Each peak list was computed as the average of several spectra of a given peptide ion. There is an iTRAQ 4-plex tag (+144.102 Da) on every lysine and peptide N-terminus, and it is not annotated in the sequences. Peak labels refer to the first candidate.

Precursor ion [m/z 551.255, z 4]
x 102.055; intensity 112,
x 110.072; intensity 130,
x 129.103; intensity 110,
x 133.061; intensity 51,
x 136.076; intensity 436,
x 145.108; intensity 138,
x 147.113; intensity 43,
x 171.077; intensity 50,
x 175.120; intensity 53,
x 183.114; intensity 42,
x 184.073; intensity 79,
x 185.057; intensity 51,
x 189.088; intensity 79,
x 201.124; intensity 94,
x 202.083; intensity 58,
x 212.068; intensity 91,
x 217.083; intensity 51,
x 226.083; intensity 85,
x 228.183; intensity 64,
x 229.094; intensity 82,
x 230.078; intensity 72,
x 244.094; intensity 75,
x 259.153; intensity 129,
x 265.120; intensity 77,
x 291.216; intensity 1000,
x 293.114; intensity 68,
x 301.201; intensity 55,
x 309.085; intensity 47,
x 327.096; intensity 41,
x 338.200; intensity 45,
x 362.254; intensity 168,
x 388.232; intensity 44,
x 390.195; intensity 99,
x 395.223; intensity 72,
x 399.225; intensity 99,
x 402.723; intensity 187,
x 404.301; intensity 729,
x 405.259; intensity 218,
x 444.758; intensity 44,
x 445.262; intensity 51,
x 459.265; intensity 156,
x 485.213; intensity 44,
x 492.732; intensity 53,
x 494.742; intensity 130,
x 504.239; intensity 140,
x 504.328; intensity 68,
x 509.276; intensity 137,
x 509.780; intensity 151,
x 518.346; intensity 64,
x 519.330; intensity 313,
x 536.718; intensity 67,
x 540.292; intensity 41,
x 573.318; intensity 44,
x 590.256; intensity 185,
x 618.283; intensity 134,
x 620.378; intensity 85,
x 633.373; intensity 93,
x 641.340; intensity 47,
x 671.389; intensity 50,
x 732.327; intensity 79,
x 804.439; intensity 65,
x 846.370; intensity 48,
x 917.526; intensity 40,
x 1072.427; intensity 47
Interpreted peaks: y1 at 291.22, y2 at 404.30, y3 at 519.33, y4 at 620.38, b1 at 259.15, b2 at 390.20, b3 at 504.24, b4 at 618.28, b5 at 732.33, b6 at 846.37, b8-NH3 at 1072.43, internal-ST-H2O at 171.08, internal-NS-H2O at 184.07, internal-ST at 189.09, internal-NS at 202.08, internal-TD at 217.08, internal-NE-H2O at 226.08, internal-NN at 229.09, internal-NE at 244.09, internal-EY-CO at 265.12, internal-EY at 293.11, immonium E at 102.06, immonium Y at 136.08, cleaved tag at 145.11
Top hit: NMNNNNNEYENSTDLK
Match confidence: very high, 99%
Alternative assignments: none found
PTMs: only the fixed ones
Elemental formula: C83[13C]6H140N26[15N]2O35S
Intensity explained: 56%
Bond coverage: 10 of 15

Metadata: The sample under study is from Plasmodium falciparum. Fragmentation | HCD.